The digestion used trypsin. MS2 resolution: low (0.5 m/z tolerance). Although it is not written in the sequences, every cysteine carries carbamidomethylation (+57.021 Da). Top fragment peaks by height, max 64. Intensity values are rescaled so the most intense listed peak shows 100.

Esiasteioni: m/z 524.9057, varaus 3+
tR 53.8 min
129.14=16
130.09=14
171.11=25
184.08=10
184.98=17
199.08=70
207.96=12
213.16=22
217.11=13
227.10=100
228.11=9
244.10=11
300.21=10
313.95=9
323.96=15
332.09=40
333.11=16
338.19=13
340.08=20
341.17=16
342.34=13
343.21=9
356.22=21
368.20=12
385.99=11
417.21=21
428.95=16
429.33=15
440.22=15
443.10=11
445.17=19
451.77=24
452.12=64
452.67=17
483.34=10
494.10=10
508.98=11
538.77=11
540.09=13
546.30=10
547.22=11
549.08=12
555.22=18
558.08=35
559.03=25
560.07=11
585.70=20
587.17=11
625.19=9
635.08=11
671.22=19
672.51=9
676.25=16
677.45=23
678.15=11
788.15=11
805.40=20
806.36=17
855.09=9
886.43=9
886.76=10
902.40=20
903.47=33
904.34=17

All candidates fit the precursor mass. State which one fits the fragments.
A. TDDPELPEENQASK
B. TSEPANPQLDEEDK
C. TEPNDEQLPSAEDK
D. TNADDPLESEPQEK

A, which is TDDPELPEENQASK.

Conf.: 0.99
Ions assigned: 199.08 -> b2-18; 332.09 -> b3; 452.12 -> y8^2+; 547.22 -> y5; 558.08 -> b5; 671.22 -> b6; 676.25 -> y6; 805.40 -> y7; 902.40 -> y8